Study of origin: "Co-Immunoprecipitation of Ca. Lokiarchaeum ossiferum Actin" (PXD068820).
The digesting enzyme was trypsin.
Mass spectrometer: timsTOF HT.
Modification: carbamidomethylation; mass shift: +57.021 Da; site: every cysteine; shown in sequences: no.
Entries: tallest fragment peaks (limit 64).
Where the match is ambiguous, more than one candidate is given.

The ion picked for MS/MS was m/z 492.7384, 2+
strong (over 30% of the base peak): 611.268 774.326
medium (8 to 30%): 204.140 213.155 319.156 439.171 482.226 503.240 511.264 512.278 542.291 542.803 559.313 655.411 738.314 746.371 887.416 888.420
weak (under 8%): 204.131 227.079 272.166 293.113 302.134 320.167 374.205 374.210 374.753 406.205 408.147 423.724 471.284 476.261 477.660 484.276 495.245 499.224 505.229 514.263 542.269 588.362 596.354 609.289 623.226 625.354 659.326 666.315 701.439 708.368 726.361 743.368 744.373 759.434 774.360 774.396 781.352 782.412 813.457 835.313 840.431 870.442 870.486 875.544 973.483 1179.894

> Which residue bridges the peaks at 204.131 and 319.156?
The gap comes to 115.025. The residue that fits is aspartate (D), residue mass 115.027.

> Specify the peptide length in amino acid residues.
Residue count: 8.

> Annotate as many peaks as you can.
y2 +GK = 204.13, y3 +D = 319.16, y4 +Y = 482.23, y5 +E = 611.27, y6 +Y = 774.33, y7 +I = 887.42, b3 +PIY = 374.21, b4 +E = 503.24, b5 +Y = 666.32, b6 +D = 781.35, y3-NH3 = 302.13

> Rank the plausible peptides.
PIYEYDGK
How sure: secure, 99%

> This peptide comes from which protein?
ATP citrate synthase (NEF87_000073, A0ABY6HKG4), residues 5 to 12.

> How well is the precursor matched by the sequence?
The theoretical m/z is 492.7373, which gives an error of +2.3 ppm.